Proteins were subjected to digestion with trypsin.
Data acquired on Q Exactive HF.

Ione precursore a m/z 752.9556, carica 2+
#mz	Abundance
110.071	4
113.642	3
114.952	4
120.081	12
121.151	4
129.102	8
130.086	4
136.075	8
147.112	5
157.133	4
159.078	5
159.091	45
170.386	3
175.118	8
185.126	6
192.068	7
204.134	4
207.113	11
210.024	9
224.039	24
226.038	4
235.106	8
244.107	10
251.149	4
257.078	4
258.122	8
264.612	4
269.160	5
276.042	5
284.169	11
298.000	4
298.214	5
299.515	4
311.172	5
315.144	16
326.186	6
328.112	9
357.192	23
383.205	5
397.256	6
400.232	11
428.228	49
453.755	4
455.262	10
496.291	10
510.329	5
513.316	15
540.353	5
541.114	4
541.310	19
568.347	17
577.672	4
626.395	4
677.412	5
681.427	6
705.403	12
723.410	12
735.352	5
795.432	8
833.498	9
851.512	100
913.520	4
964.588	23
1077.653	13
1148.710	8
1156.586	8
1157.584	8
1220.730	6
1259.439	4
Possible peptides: {"LGWAILPPFLLHK": "99%"}
Molecular formula: C77H117N17O14
Precursor error: +0.0 ppm
Bond coverage: 7 of 12
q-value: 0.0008
Peak labels: y1 = 147.11; y2 = 284.17; y3 = 397.26; y7 = 851.51; y8 = 964.59; y10 = 1148.71; b3 = 357.19; b4 = 428.23; b5 = 541.31; y1-H2O = 129.10; y1-NH3 = 130.09; a4 = 400.23; a5 = 513.32; internal-AI-CO = 157.13; internal-AI = 185.13; internal-GW = 244.11; internal-LH = 251.15; internal-WA = 258.12; internal-AIL = 298.21; internal-GWA = 315.14; internal-LPPF = 455.26; internal-PPFLL = 568.35; internal-PPFLLH = 705.40; H immonium = 110.07; F immonium = 120.08; W immonium = 159.09